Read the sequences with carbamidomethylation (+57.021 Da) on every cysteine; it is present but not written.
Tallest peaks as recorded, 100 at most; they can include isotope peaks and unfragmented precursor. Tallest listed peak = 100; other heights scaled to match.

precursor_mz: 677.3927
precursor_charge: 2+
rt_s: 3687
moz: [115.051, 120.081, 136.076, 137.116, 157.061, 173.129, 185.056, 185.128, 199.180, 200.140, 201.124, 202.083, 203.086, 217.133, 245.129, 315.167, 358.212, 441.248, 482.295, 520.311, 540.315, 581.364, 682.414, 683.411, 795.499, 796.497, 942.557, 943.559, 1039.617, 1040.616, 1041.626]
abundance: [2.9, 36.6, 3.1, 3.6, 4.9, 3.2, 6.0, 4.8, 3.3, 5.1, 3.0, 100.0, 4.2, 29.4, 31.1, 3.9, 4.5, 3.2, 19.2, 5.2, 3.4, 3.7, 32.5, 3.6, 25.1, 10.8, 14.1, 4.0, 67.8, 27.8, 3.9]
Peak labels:
185.128	y1
942.557	y8
1039.617	y9
520.311	y9^2
202.083	b3
315.167	b4
115.051	internal-GG
173.129	internal-LS-CO
201.124	internal-LS
203.086	b3 isotope
943.559	y8 isotope
1040.616	y9 isotope
1041.626	y9 2nd isotope
Call: SGGLPLVLSMLTR(+10) (40%)
Precursor neutral mass: 1352.771 Da

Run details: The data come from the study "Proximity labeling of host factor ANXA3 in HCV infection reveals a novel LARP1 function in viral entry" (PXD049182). Experimental condition: organism: Homo sapiens; hepatitis C virus; strain: Huh7.5; material: cell lysate streptavidin pull-down; extract: biotinylated proteins, streptavidin enrichment, in-gel trypsin digest. Enzyme used for proteolysis: trypsin. Mass spectrometer Q Exactive, fragmentation HCD.